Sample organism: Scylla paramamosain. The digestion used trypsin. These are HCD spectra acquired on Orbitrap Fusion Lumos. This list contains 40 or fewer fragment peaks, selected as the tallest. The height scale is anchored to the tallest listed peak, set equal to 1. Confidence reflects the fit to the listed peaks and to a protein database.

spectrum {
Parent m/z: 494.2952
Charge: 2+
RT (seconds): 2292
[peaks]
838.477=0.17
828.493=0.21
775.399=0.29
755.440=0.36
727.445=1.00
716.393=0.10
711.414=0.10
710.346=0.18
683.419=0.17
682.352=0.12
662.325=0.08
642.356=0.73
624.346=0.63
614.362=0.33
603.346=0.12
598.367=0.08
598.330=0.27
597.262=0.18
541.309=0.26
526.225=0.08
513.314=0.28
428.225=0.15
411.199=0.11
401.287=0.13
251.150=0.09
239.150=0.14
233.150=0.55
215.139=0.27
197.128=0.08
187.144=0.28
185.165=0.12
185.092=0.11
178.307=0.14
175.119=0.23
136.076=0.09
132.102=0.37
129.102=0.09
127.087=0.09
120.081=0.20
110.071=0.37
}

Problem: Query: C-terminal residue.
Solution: The residue is leucine or isoleucine (L/I).

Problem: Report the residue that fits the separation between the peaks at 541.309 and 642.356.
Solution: A residue mass of 101.048, that of threonine (T), matches the observed gap of 101.047.

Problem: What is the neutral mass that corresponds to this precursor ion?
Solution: 986.576 Da, where the mass equals 2 times (m/z − 1.00728).

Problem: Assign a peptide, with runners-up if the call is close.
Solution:
  VRDGITLTL (99%)

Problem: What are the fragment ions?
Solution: 727.445 [a7], 642.356 [b6], 624.346 [b6-H2O], 233.150 [y2], 132.102 [y1], 755.440 [b7], 614.362 [a6], 513.314 [a5], 215.139 [y2-H2O], 541.309 [b5], 838.477 [b8-H2O], 428.225 [b4], 239.150 [b2-NH3], 411.199 [b4-NH3]